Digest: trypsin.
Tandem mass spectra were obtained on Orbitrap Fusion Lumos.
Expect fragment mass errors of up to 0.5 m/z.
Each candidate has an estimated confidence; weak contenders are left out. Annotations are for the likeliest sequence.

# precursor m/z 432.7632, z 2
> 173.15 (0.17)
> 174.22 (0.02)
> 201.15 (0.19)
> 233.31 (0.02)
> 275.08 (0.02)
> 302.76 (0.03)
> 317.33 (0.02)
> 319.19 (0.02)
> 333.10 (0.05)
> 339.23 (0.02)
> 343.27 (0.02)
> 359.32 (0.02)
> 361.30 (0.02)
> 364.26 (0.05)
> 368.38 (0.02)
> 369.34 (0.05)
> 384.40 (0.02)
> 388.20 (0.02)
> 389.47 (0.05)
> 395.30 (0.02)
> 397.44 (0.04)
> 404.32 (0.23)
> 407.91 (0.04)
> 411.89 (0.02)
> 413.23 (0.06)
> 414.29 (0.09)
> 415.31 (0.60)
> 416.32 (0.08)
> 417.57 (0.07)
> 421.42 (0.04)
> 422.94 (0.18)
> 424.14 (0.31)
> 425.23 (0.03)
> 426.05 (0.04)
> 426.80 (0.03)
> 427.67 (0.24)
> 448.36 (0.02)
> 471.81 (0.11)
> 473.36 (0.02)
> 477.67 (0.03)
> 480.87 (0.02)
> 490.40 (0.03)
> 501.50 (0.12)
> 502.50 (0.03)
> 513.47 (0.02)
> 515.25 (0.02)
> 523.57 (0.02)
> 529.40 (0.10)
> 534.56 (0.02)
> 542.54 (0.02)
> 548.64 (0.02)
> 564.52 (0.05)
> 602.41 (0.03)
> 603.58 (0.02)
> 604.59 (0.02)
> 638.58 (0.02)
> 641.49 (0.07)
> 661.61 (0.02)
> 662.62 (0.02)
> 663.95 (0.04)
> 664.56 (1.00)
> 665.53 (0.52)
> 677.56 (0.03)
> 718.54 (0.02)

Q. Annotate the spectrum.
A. 173.15: a2, 201.15: b2, 364.26: b3, 388.20: y4, 424.14: prec-H2O(2+), 501.50: y5, 502.50: y5+i, 661.61: b6, 664.56: y6, 665.53: y6+i

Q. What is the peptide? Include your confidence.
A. SLYLALGK
Posterior probability: 99%
Also possible: none close

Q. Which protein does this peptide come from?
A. HECT-type E3 ubiquitin transferase (UPL1-1, D8T159), residues 1011 to 1018; the same sequence is also encoded elsewhere (other genes: 1).

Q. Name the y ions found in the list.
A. y4, y5 and y6.

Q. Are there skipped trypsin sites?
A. No missed sites.